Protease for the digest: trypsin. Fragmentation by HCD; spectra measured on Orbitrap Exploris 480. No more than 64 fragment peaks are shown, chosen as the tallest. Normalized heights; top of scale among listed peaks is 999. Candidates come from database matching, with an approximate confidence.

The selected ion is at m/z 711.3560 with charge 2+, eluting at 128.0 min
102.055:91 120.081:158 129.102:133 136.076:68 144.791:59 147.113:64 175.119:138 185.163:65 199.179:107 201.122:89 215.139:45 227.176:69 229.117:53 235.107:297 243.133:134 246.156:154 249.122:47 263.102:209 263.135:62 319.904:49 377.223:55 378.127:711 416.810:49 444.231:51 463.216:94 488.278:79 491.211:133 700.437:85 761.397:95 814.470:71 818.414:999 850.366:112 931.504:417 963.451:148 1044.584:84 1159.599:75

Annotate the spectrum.
175.119 y1+
246.156 y2+
488.278 y4+
761.397 y6+
818.414 y7+
931.504 y8+
1044.584 y9+
1159.599 y10+
263.102 b2+
378.127 b3+
491.211 b4+
235.107 a2+
463.216 a4+
199.179 LL-CO internal
201.122 DL-CO internal
215.139 LE-CO internal
227.176 LL internal
229.117 DL internal
243.133 LE internal
102.055 Imm-E
120.081 Imm-F

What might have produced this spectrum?
DFDLLGC[+57.0215]ILEAR (confident, 99%)

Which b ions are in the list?
b2, b3 and b4.